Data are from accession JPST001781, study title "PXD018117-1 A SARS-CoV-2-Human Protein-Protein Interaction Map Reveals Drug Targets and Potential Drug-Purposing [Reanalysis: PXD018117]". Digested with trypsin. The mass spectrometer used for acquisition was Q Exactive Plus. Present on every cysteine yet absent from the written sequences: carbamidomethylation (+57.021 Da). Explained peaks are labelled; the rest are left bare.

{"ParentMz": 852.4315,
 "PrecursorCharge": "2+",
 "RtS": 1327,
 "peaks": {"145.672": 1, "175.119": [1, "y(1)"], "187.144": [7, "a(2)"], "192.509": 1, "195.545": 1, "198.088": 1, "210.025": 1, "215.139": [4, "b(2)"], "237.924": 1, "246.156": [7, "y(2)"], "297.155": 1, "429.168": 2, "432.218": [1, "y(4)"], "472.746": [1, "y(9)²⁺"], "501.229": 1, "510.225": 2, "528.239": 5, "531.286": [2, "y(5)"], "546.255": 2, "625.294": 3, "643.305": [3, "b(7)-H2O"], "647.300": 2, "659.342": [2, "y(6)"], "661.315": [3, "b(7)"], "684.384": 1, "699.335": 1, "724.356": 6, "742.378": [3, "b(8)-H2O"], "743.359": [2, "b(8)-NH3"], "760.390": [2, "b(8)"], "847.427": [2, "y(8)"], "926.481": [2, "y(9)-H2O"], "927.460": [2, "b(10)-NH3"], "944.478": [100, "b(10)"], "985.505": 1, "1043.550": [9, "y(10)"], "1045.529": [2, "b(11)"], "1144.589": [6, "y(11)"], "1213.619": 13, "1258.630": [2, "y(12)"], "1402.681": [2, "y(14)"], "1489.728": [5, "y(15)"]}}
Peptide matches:
#1 TISGSNTVPSTQVADAR [99%]
PTMs: none
Molecular formula: C69H118N22O28
Calculated mass: 1702.8486 Da
Error: -0.1 ppm
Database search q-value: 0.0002
Residues the ladder does not order: T1-I2, G4-S5, A14-D15